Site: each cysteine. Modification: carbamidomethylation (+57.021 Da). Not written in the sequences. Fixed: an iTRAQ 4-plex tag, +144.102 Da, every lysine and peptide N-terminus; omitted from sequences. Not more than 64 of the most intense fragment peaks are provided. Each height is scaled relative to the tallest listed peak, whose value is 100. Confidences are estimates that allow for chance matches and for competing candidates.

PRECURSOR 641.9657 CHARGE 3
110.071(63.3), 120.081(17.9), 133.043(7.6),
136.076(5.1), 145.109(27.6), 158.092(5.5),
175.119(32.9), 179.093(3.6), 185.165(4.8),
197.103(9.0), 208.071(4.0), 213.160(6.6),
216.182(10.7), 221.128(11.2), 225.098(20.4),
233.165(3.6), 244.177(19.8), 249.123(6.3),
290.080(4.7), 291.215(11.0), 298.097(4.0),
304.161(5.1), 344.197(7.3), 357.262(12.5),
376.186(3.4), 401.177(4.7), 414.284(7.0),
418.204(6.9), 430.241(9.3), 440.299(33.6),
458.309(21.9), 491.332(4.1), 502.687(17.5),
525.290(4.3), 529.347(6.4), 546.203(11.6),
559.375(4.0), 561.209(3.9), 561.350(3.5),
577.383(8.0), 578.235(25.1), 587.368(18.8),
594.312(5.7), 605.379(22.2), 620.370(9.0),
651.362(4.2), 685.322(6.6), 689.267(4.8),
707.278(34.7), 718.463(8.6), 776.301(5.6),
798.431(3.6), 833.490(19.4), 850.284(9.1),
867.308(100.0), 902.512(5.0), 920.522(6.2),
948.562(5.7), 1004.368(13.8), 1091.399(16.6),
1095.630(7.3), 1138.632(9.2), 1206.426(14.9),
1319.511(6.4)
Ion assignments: y1 (175.119); y2 (304.161); y3 (418.204); y4 (578.235); y5 (707.278); y6 (867.308); y7 (1004.368); y7^2 (502.687); y8 (1091.399); y8^2 (546.203); y9 (1206.426); y10 (1319.511); b1 (244.177); b2 (357.262); b3 (458.309); b4 (605.379); b5 (718.463); b6 (833.490); b7 (920.522); y1-NH3 (158.092); y3-NH3 (401.177); y4-NH3 (561.209); y5-H2O (689.267); y6-NH3 (850.284); b3-H2O (440.299); b4-H2O (587.368); b7-H2O (902.512); a1 (216.182); a4 (577.383); internal SH-CO (197.103); internal TF-CO (221.128); internal SH (225.098); internal TF (249.123); internal CE (290.080); internal HC (298.097); internal FLD (376.186); imm. H (110.071); imm. F (120.081); imm. C(cam) (133.043); whole tag (145.109)
Peptide matches:
1. VLTFLDSHCECNER	99%
Modified residues: only the fixed ones | Formula: C77[13C]3H126N23[15N]O27S2 | Intensity explained: 83% | Bonds covered: 13 of 13 | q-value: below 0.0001 | Protein match: Polypeptide N-acetylgalactosaminyltransferase 2 (Galnt2, Q6PB93) | Location: 218-231 | Taxon: Mus musculus | Order not shown by the fragments: none

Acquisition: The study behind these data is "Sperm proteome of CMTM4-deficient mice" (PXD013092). The material is from Mus musculus. Sample details: material: sperm; itraq mix: Cmtm4 knockout and wild type. The protease here was trypsin. Data were collected on Q Exactive.